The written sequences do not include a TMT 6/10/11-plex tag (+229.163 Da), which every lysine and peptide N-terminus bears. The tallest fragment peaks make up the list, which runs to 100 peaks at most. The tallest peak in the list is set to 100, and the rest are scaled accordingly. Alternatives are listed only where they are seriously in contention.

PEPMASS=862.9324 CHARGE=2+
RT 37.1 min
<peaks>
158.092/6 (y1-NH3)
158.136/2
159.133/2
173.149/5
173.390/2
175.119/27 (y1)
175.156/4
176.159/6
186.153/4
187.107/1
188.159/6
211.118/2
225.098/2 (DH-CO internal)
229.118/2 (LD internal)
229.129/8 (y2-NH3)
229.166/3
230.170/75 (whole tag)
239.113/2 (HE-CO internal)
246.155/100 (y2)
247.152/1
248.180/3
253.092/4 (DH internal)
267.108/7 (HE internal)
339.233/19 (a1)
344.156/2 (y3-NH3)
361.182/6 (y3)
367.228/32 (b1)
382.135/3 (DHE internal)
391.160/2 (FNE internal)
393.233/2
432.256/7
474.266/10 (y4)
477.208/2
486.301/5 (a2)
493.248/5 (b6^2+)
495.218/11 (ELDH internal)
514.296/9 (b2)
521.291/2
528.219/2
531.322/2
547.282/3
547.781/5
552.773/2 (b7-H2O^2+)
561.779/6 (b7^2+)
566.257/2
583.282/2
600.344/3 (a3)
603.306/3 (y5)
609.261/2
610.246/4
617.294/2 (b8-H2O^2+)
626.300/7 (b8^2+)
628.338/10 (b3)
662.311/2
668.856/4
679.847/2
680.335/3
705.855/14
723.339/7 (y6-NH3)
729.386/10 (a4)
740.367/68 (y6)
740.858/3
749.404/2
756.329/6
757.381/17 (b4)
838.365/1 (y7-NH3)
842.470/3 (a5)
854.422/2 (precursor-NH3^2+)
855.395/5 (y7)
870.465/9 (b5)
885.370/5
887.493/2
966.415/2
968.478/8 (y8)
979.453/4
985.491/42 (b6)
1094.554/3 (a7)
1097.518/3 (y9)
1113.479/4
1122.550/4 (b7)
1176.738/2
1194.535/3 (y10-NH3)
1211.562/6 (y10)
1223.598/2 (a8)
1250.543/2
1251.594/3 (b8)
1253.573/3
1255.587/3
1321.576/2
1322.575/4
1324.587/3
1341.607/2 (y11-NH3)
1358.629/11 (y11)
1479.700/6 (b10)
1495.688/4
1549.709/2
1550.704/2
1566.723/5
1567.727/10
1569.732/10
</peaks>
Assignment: HFNELDHELDAR
Match confidence: almost certain
PTMs: only the fixed ones
Calculated mass: 1723.8481 Da
Error: +1.3 ppm
Intensity explained: 76%
Cleavages seen: 11 of 11
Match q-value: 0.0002
Neutral mass: 1723.850 Da
Residues whose order the peaks leave open: none

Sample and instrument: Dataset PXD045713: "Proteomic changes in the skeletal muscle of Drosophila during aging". Species: Drosophila melanogaster. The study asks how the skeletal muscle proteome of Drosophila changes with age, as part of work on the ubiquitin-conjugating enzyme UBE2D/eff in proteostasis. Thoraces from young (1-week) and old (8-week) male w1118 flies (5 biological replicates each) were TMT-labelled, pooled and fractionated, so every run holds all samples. The sample: run type: fraction series; strain: w1118; material: thorax (skeletal muscle), male; mixed conditions: age 1 week and 8 weeks; fraction: 2. The enzyme used for digestion was trypsin. Note that the data were acquired on Orbitrap Fusion with HCD fragmentation.